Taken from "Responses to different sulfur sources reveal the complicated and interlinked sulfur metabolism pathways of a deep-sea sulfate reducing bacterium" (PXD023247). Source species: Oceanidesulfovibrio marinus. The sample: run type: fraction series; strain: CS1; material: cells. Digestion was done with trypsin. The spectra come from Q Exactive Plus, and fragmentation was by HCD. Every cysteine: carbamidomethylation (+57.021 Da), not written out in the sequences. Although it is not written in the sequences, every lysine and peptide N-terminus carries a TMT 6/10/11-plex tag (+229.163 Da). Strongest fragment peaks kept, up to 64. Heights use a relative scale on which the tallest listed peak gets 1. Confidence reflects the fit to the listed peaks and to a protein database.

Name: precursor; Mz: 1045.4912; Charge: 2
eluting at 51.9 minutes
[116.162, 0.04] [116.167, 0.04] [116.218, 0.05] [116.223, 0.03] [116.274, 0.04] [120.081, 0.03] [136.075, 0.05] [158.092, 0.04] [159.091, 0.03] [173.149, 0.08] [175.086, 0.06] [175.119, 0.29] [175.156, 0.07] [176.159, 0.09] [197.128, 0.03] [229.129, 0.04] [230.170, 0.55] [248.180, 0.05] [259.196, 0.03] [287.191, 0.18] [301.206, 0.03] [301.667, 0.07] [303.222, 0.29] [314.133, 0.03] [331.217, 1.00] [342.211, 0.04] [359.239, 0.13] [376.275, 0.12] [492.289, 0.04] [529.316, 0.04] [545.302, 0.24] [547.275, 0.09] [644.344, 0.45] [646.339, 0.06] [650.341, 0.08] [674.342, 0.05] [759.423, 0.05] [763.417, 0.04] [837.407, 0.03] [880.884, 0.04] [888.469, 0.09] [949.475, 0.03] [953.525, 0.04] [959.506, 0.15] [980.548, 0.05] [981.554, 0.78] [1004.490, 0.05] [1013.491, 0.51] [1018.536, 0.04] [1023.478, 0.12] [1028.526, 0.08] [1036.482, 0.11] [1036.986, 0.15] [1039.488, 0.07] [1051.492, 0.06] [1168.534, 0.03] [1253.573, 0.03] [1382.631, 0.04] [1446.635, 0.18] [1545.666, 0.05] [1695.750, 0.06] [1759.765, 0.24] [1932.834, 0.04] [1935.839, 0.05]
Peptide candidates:
  TPTDFM[Oxidation]EWYEGELAR	0.85
  TPTDFMEW[Oxidation]YEGELAR	0.15
Molecular formula: C91[13C]4H137N20[15N]O30S | Mass error: +0.6 ppm | Source protein: Phosphoenolpyruvate synthase (DQK91_06945, A0A6P1ZK04) | Location: 1117-1131 | Organism: Oceanidesulfovibrio marinus | Neutral mass: 2088.968 Da | Residues whose order the peaks leave open: P2-T3, F5-E7, G11-E12, L13-A14
Marked peaks for the leading candidate: 175.119 y1, 359.239 y3, 545.302 y5, 674.342 y6, 837.407 y7, 1023.478 y8, 1446.635 y11, 1759.765 y14, 331.217 b1, 529.316 b3, 644.344 b4, 1253.573 b8, 1545.666 b10, 158.092 y1-NH3, 229.129 y2-NH3, 342.211 y3-NH3, 1382.631 y11-CH4SO, 1695.750 y14-CH4SO, 303.222 a1, 1013.491 parent-CH4SO^2, 1036.482 parent-H2O^2, 1036.986 parent-NH3^2, 314.133 int PTD, 120.081 F immonium, 136.075 Y immonium, 159.091 W immonium, 230.170 cleaved tag